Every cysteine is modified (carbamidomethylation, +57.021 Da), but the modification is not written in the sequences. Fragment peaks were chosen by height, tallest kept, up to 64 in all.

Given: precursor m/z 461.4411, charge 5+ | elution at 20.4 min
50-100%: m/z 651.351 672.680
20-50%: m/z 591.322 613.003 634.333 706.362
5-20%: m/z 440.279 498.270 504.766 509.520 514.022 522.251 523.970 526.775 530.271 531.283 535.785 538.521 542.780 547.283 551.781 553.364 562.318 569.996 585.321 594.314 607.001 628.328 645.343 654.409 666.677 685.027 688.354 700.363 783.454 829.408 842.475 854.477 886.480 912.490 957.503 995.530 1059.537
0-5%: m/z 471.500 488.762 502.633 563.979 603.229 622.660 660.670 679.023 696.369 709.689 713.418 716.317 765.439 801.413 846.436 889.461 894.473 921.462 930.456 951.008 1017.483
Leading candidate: VSTDESDRLLKM(+15.99)EETLHKR, probability 0.99
Formula: C95H163N29O35S; Theoretical neutral mass: 2302.1587 Da; Intensity explained: 47%; Bonds covered: 13 of 18; From protein: Chaperone protein ClpC1, chloroplastic (CLPC1, Q9FI56); Taxon: Arabidopsis thaliana; Observed mass: 2302.169 Da
Fragment annotation: 440.279 (y3) | 498.270 (y8-64^2) | 523.970 (y12^3) | 530.271 (y8^2) | 553.364 (y4) | 562.318 (y13^3) | 585.321 (y9-18^2) | 591.322 (y14^3) | 594.314 (y9^2) | 634.333 (y15^3) | 654.409 (y5) | 672.680 (y16^3) | 706.362 (y17^3) | 765.439 (y6-18) | 783.454 (y6) | 854.477 (y14-64^2) | 886.480 (y14^2) | 894.473 (y7-18) | 912.490 (y7) | 951.008 (y15^2) | 995.530 (y8-64) | 1059.537 (y8)

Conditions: The sample was sourced from Arabidopsis thaliana. The enzyme used for digestion was trypsin. Run on Q Exactive.